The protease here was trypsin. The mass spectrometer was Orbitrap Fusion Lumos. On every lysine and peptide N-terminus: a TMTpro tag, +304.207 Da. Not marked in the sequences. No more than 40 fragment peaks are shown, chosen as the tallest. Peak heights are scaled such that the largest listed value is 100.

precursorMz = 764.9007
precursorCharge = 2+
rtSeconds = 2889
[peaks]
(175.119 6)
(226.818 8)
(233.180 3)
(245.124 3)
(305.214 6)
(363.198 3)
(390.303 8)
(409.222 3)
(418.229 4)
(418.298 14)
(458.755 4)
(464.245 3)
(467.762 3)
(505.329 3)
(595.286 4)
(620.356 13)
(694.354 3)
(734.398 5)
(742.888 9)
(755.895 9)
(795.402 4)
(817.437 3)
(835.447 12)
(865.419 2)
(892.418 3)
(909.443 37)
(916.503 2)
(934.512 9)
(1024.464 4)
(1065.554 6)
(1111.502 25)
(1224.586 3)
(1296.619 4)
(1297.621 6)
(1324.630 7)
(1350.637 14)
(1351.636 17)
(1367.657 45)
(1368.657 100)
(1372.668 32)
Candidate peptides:
* ISDNTVMTTSR (99%)
Elemental formula: C56[13C]7H110N16[15N]2O23S
Monoisotopic mass: 1527.7887 Da
Precursor error: -1.2 ppm
Matched intensity: 42%
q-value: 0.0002
Annotated peaks:
ion	m/z
y(1)	175.119
y(2)-NH3	245.124
intact tag	305.214
y(3)	363.198
a(1)	390.303
b(1)	418.298
y(4)	464.245
b(2)	505.329
y(5)	595.286
b(3)	620.356
y(6)	694.354
b(4)	734.398
prec-H2O 2+	755.895
y(7)	795.402
b(5)-H2O	817.437
b(5)	835.447
y(8)-NH3	892.418
y(8)	909.443
b(6)-H2O	916.503
b(6)	934.512
y(9)	1024.464
b(7)	1065.554
y(10)	1111.502